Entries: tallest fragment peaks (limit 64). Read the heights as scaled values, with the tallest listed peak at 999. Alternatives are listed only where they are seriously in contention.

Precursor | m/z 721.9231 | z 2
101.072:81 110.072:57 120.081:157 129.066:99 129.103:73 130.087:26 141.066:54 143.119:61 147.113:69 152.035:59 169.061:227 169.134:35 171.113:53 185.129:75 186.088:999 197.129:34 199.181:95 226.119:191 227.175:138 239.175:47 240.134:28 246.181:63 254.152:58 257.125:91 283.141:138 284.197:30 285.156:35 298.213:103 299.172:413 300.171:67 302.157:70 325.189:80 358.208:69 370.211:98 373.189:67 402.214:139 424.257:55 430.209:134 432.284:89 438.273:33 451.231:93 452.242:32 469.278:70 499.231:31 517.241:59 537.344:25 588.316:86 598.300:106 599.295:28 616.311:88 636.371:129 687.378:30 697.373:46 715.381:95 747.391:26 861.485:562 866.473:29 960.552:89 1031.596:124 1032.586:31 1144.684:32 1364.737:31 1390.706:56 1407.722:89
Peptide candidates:
* GQLIAVPQGFSVVK | confident, 99%
Calculated monoisotopic mass: 1441.8293 Da; Share of listed intensity explained: 69%; Order not fixed by the main ion series: G1-Q2, P7-Q8, G9-F10, S11-V12
Peak assignments:
  101.072 Imm-Q
  120.081 Imm-F
  129.103 y(1)-H2O
  130.087 y(1)-NH3
  143.119 int AV-CO
  147.113 y(1)
  169.061 b(2)-NH3
  169.134 int VP-CO
  171.113 int AV
  185.129 int IA
  186.088 b(2)
  197.129 int VP
  199.181 int LI-CO
  226.119 int PQ
  227.175 int LI
  246.181 y(2)
  283.141 int PQG
  284.197 int IAV
  298.213 int LIA
  299.172 b(3)
  325.189 int VPQ
  430.209 int PQGF
  432.284 y(4)
  517.241 int PQGFS
  616.311 int PQGFSV
  636.371 y(6)
  861.485 y(8)
  960.552 y(9)
  1031.596 y(10)
  1144.684 y(11)

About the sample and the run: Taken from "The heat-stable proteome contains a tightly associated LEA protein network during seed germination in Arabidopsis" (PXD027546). The material is from Arabidopsis thaliana. Conditions of this sample: strain: Col-0; genotype: wild type; extract: heat-stable protein fraction. The digesting enzyme was trypsin. MS instrument: Q Exactive HF | fragmentation: HCD.